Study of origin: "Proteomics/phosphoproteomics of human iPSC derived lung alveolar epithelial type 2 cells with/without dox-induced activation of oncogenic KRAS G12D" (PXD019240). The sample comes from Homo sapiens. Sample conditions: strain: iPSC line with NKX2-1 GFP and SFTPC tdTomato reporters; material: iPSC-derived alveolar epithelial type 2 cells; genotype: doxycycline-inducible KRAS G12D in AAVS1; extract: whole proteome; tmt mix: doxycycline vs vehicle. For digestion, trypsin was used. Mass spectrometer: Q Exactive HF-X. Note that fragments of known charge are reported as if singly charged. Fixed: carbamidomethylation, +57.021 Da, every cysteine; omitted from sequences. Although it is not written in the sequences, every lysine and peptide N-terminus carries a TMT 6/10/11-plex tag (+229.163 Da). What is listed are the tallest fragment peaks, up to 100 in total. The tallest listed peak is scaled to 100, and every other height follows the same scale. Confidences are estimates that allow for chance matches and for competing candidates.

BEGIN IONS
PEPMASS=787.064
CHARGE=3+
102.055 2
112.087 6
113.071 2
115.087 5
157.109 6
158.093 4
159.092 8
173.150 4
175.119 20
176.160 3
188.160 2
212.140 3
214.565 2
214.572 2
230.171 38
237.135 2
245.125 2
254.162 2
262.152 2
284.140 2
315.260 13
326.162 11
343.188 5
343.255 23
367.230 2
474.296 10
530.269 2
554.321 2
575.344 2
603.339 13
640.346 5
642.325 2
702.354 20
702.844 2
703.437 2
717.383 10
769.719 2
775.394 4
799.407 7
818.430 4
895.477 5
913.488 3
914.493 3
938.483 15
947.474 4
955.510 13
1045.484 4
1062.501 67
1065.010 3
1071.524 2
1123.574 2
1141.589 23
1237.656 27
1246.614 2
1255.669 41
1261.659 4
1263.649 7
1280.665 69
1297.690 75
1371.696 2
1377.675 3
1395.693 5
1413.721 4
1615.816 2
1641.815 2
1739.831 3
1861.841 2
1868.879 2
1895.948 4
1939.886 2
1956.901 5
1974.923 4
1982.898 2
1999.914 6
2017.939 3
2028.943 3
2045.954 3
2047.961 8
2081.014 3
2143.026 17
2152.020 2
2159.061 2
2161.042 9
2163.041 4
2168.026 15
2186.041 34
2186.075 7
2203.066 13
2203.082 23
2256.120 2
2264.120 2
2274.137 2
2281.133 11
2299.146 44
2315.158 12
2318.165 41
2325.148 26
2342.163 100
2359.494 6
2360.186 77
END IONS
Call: LMENTEDWRPRPGTGQSR
Assignment confidence: confident, 99%
Modified residues: only the fixed ones
Formula: C96[13C]4H160N31[15N]O32S
Theoretical neutral mass: 2358.1702 Da
Share of listed intensity explained: 41%
Bonds covered: 11 of 17
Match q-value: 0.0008
Protein: PDZ and LIM domain protein 7 (PDLIM7, Q9NR12)
Location: 148-165
Observed mass: 2358.170 Da
Order not shown by the fragments: W8-R9, P10-R11, P12-Q16
Labelled peaks:
102.055: immonium E
112.087: immonium R-NH3
157.109: y1-H2O+
158.093: y1-NH3+
159.092: immonium W
175.119: y1+
230.171: cleaved tag
245.125: y2-NH3+
262.152: y2+
315.260: a1+
343.255: b1+
474.296: b2+
530.269: y5-H2O+
575.344: a3+
603.339: b3+
640.346: y11-H2O++
702.354: y7+
702.844: b9++
717.383: b4+
818.430: b5+
938.483: y9-NH3+
947.474: b6+
955.510: y9+
1062.501: b7+
1280.665: y11-NH3+
1297.690: y11+
1395.693: y12-NH3+
1739.831: y15-NH3+
1868.879: y16-NH3+
1895.948: b14-NH3+
1999.914: y17-NH3+
2081.014: b16-NH3+
2168.026: b17-NH3+